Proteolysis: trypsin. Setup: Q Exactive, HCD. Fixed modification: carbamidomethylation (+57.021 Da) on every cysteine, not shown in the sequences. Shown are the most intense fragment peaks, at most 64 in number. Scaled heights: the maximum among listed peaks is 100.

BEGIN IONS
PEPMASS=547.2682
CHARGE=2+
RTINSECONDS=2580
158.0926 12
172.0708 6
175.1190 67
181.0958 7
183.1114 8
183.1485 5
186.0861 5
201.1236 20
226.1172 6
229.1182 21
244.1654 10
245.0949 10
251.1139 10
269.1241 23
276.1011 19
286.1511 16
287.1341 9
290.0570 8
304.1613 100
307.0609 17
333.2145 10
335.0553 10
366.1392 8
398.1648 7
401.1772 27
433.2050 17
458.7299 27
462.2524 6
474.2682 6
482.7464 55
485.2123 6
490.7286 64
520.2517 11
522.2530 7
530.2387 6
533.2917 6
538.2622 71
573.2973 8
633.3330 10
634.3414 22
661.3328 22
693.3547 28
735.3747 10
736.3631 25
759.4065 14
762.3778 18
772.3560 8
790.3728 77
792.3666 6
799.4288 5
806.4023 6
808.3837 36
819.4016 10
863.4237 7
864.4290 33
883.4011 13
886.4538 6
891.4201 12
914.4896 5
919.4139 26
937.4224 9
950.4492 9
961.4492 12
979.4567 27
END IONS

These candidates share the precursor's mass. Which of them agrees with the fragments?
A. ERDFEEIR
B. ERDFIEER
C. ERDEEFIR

B; ERDFIEER.

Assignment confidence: confident
Assignments: 158.0926 y1-NH3, 175.1190 y1, 269.1241 b2-NH3, 286.1511 b2, 287.1341 y2-NH3, 304.1613 y2, 401.1772 b3, 433.2050 y3, 482.7464 y7^2+, 530.2387 b4-H2O, 538.2622 p-H2O^2+, 633.3330 a5, 661.3328 b5, 693.3547 y5, 762.3778 a6, 772.3560 b6-H2O, 790.3728 b6, 808.3837 y6, 891.4201 a7, 919.4139 b7
Further peaks fit a co-eluting peptide: IDTETAESVK/2 at m/z 546.77, with 229.1182 b2, 333.2145 y3, 462.2524 y4, 533.2917 y5, 634.3414 y6, 864.4290 y8, 979.4567 y9